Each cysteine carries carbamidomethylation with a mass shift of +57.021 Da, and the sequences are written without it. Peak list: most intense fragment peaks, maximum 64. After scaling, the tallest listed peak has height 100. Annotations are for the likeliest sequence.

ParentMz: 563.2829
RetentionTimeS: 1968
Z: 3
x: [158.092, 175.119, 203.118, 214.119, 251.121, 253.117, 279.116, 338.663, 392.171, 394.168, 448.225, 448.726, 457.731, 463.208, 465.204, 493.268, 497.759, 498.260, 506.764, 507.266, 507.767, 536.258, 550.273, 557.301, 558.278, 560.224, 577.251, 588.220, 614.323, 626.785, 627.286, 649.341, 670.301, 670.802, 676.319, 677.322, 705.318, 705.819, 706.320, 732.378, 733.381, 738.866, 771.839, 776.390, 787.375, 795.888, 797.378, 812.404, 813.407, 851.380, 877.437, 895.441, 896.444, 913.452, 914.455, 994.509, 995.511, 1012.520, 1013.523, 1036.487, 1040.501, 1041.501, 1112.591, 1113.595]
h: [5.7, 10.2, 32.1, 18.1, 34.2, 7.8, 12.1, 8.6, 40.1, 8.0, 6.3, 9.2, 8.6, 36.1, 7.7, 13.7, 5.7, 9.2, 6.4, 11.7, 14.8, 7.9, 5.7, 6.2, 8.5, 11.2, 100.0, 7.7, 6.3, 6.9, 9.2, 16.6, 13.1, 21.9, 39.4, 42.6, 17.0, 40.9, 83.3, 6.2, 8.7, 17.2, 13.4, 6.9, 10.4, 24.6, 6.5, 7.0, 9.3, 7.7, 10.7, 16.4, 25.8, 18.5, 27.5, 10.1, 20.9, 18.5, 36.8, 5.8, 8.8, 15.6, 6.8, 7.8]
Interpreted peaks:
mz,ion
175.119,y1 +R
392.171,y3 +GC
463.208,y4 +A
577.251,y5 +N
676.319,y6 +V
338.663,y6++
214.119,b2 +VN
536.258,b5 +GQH
649.341,b6 +I
812.404,b7 +Y
913.452,b8 +T
1012.520,b9 +V
506.764,b9++
158.092,y1-NH3
560.224,y5-NH3
895.441,b8-H2O
448.225,b8-H2O++
994.509,b9-H2O
497.759,b9-H2O++
Proposed peptide: VNGQHIYTVVNAGCR [confident, 99%]
Calculated monoisotopic mass: 1686.8260 Da
Matched intensity: 35%
Backbone bonds with an ion: 10 of 14
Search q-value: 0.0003
Taxon: Chlamydomonas reinhardtii
Observed mass: 1686.827 Da

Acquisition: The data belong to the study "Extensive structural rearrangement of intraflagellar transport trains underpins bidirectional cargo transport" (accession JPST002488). The biological material was derived from Chlamydomonas reinhardtii. Experimental condition: strain: CC-4422 (dhc1b-3, mt+); genotype: dhc1b-3 temperature-sensitive dynein-2 heavy chain mutant; material: cilia; treatment: 34 °C for 10 hours, in situ DSSO cross-linking; medium: Tris-acetate-phosphate (TAP); extract: DSSO cross-linked peptides, size exclusion chromatography fraction; fraction: SEC B12. Protease used: trypsin. Instrument used: Orbitrap Eclipse.